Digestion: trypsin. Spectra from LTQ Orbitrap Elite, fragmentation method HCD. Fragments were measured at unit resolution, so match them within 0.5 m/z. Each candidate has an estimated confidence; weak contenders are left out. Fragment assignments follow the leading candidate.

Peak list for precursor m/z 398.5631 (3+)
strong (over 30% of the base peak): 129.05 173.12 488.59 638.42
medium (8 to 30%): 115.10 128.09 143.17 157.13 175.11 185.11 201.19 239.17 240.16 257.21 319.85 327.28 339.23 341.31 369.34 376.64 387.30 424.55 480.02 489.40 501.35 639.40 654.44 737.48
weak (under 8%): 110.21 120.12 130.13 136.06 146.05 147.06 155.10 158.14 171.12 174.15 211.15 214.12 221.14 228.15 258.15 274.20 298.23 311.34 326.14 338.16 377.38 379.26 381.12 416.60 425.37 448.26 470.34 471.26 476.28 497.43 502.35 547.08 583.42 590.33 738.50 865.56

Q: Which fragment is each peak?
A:
175.11: y1
274.20: y2
387.30: y3
501.35: y4
638.42: y5
319.85: y5++
737.48: y6
865.56: y7
497.43: y8++
547.08: y9++
201.19: b2
157.13: y1-H2O
257.21: y2-NH3
173.12: a2
369.34: y6++ or y3-H2O
110.21: imm. H
502.35: y4 M+1
639.40: y5 M+1
738.50: y6 M+1

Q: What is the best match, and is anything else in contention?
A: TVQQVHNLVR [0.99]

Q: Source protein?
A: Methionyl-tRNA formyltransferase (fmt, B8I255, Ruminiclostridium cellulolyticum), residues 216 to 225.

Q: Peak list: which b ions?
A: b2.

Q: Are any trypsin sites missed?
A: None present.